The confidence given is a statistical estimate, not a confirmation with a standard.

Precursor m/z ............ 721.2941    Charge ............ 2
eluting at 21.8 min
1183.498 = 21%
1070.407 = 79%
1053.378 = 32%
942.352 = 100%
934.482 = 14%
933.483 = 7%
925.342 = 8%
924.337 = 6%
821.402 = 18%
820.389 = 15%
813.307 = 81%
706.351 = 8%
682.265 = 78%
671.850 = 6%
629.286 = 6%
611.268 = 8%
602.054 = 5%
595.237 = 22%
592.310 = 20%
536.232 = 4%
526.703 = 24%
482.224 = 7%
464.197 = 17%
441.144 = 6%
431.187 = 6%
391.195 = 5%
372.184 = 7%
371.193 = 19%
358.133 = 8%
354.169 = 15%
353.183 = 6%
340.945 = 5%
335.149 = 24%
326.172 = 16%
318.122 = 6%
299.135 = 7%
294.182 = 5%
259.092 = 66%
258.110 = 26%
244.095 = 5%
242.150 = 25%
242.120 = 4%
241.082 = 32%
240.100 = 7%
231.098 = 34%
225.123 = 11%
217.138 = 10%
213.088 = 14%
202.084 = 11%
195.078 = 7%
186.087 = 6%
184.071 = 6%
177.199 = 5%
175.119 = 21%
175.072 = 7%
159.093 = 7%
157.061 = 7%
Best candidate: EEIQEMSMEC(+57.02)R
Confidence in the match: 99%
Molecular formula: C55H92N16O23S3; Mass error: +3.7 ppm; Share of listed intensity explained: 75%; Precursor neutral mass: 1440.574 Da; Order not fixed by the main ion series: none
Peak assignments:
1183.498 = 21% <y9>
1070.407 = 79% <y8>
1053.378 = 32% <y8-NH3>
942.352 = 100% <y7>
934.482 = 14% <unassigned>
933.483 = 7% <unassigned>
925.342 = 8% <unassigned>
924.337 = 6% <y7-H2O>
821.402 = 18% <unassigned>
820.389 = 15% <unassigned>
813.307 = 81% <y6>
706.351 = 8% <unassigned>
682.265 = 78% <y5>
671.850 = 6% <unassigned>
629.286 = 6% <b5>
611.268 = 8% <b5-H2O>
602.054 = 5% <unassigned>
595.237 = 22% <y4>
592.310 = 20% <unassigned>
536.232 = 4% <unassigned>
526.703 = 24% <y8-H2O 2+>
482.224 = 7% <b4-H2O>
464.197 = 17% <y3>
441.144 = 6% <unassigned>
431.187 = 6% <unassigned>
391.195 = 5% <unassigned>
372.184 = 7% <b3>
371.193 = 19% <int EIQ>
358.133 = 8% <unassigned>
354.169 = 15% <b3-H2O>
353.183 = 6% <int EIQ-H2O>
340.945 = 5% <unassigned>
335.149 = 24% <y2>
326.172 = 16% <unassigned>
318.122 = 6% <y2-NH3>
299.135 = 7% <unassigned>
294.182 = 5% <unassigned>
259.092 = 66% <b2>
258.110 = 26% <int QE>
244.095 = 5% <unassigned>
242.150 = 25% <int IQ>
242.120 = 4% <unassigned>
241.082 = 32% <b2-H2O>
240.100 = 7% <int QE-H2O>
231.098 = 34% <a2>
225.123 = 11% <unassigned>
217.138 = 10% <unassigned>
213.088 = 14% <unassigned>
202.084 = 11% <unassigned>
195.078 = 7% <unassigned>
186.087 = 6% <unassigned>
184.071 = 6% <unassigned>
177.199 = 5% <unassigned>
175.119 = 21% <y1>
175.072 = 7% <unassigned>
159.093 = 7% <unassigned>
157.061 = 7% <unassigned>

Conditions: Conditions of this sample: organism: Plasmodium falciparum; strain: NF54; extract: streptavidin pull-down of biotinylated proteins; method: nanoLC-MS/MS Orbitrap Exploris 480 DDA positive mode. The digesting enzyme was trypsin. Fragmentation type: HCD.